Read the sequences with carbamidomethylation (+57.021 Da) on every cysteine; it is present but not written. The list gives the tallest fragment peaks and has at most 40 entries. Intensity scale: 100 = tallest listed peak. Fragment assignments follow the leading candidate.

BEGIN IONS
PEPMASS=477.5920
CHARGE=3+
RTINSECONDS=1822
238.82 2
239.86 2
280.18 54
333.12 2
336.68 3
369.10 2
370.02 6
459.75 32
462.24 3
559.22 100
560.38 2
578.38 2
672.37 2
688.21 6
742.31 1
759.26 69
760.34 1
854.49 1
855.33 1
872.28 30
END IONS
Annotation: y4 (462.24), y6 (672.37), y6 2+ (336.68), b6 (688.21), b7 (759.26), y5 2+ or b5 2+ (280.18), y5 or b5 (559.22), y8 or b8 (872.28), b7 13C (760.34)
Peptide candidates: {"FQVLAEALPESAR": 0.99}
Chemical formula: C64H103N17O20 | Explained intensity: 83% | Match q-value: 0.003 | Order taken from the database: F1-E6, L8-P9, E10-R13

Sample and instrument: This one is from Arabidopsis thaliana. Sample conditions: genotype: transgenic YFP-NPH3; extract: GFP-Trap immunoprecipitate. The digesting enzyme was trypsin. Instrument: LTQ Orbitrap (fragmentation by CID). MS2 resolution: low (0.5 m/z tolerance).